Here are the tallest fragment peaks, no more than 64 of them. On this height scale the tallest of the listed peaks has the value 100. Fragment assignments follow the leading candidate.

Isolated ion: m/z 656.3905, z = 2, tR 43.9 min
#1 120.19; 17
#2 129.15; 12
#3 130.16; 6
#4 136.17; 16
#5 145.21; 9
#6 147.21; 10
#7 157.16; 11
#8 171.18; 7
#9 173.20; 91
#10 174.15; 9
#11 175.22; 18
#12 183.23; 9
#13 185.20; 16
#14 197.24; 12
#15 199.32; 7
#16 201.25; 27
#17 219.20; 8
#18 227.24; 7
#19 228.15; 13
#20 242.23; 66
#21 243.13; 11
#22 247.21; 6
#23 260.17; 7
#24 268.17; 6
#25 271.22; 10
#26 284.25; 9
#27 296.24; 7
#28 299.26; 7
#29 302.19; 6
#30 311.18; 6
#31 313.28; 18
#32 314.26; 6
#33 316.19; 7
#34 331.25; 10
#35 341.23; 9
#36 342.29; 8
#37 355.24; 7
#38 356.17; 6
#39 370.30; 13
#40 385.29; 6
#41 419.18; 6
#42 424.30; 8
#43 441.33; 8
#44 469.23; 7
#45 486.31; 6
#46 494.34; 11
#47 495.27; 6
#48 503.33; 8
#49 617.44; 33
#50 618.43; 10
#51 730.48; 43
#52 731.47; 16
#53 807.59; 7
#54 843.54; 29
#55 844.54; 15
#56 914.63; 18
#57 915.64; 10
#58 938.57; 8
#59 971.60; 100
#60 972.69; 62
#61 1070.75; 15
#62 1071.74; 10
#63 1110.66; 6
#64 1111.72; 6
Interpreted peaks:
y1: 175.22
y4: 503.33
y5: 617.44
y6: 730.48
y7: 843.54
y8: 914.63
y9: 971.60
y10: 1070.75
b2: 129.15
b3: 242.23
b4: 341.23
b6: 469.23
y1-H2O: 157.16
y2-NH3: 271.22
y3-NH3: 385.29
a4: 313.28
a5: 370.30
a6: 441.33
y5 isotope: 618.43
y6 isotope: 731.47
y7 isotope: 844.54
y8 isotope: 915.64
y9 isotope: 972.69
y10 isotope: 1071.74
Sequence: AGLVGALLNTNLR (99%)
Mods: none | Elemental formula: C57H102N18O17 | Explained intensity: 56% | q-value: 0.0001 | Protein's organism: Apis mellifera | Measured neutral mass: 1310.766 Da

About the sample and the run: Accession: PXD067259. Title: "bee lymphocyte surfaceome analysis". The sample material stems from Apis mellifera. Recorded for this sample: material: hemocytes; extract: cell-surface tryptic shaving peptides. The protease here was trypsin. Mass spectrometer: Orbitrap Exploris 240. Fragmentation method: HCD. Fragment masses are of low resolution, good to about 0.5 m/z.